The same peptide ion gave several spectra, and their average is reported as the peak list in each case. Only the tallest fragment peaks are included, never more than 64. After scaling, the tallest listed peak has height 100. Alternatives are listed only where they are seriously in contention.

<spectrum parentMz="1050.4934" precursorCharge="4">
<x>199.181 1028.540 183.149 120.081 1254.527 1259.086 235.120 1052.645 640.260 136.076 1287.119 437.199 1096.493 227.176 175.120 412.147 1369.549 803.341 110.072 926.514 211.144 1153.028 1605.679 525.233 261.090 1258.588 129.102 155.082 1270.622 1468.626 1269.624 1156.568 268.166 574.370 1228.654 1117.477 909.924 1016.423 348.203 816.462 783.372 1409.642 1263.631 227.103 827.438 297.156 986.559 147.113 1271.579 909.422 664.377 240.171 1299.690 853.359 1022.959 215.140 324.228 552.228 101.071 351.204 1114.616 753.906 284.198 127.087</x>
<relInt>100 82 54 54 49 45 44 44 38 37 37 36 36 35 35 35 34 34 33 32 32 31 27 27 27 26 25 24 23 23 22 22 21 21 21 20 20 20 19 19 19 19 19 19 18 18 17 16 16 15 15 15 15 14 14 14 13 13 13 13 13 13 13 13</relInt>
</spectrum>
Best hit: IIGATAHYVN[+0.9840]DNLDEGPIIMQDVIHVDHTYTAEDMMR
Conf.: likely, 70%
Competing matches: IIGATAHYVNDN[+0.9840]LDEGPIIMQDVIHVDHTYTAEDMMR, long shot, 30%
Too few site-determining ions to place the modification firmly.
Source protein: Formyltetrahydrofolate deformylase (purU, P37051)
Ions assigned (top candidate):
mz,ion
101.071,Q immonium
110.072,H immonium
127.087,internal GP-28
136.076,Y immonium
155.082,internal GP
175.120,y1
183.149,internal PI-28
199.181,a2
211.144,internal PI
227.176,b2
268.166,internal GPI
284.198,b3
324.228,internal PII
437.199,y3
552.228,y4
664.377,b7
803.341,y13^2+
827.438,b8
853.359,y7
909.422,y15^2+
909.924,y15^2+ isotope
926.514,b9
1016.423,y8
1096.493,y18^2+
1117.477,y9
1153.028,y19^2+
1156.568,b11
1254.527,y10
1270.622,b12
1369.549,y11
1468.626,y12
1605.679,y13

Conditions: The analysed material came from Escherichia coli. Fragmentation = HCD.